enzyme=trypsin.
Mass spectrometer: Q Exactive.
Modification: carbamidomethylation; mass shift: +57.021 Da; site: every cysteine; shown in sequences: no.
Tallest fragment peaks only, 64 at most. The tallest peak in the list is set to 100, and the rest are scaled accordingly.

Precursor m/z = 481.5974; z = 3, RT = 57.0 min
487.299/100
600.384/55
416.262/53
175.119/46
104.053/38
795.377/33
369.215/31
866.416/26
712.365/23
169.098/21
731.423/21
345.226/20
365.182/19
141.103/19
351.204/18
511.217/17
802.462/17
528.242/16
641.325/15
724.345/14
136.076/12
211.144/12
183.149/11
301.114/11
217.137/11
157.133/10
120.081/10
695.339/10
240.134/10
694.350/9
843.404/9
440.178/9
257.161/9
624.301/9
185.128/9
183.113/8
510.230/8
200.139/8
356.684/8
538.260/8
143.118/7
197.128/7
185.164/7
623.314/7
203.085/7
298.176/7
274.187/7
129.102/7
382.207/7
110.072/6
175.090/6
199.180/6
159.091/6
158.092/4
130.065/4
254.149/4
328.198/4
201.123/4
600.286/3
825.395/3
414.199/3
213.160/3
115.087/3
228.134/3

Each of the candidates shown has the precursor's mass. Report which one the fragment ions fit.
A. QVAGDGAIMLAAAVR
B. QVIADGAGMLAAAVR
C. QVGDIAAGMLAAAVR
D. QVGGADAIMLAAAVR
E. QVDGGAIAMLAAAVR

E

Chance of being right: 99%
Peak annotations:
* 104.05 = imm(M)
* 157.13 = int. AI-CO
* 158.09 = y1-NH3
* 175.09 = int. AM-CO
* 175.12 = y1
* 185.13 = int. AI
* 200.14 = a2
* 203.09 = int. AM
* 228.13 = b2
* 257.16 = y2-NH3
* 274.19 = y2
* 301.11 = int. DGGA
* 328.20 = y3-NH3
* 345.23 = y3
* 416.26 = y4
* 440.18 = b5-NH3
* 487.30 = y5
* 510.23 = b6-H2O
* 511.22 = b6-NH3
* 528.24 = b6
* 600.38 = y6
* 623.31 = b7-H2O
* 624.30 = b7-NH3
* 641.33 = b7
* 694.35 = b8-H2O
* 695.34 = b8-NH3
* 712.37 = b8
* 731.42 = y7
* 802.46 = y8
* 825.40 = b9-H2O
* 843.40 = b9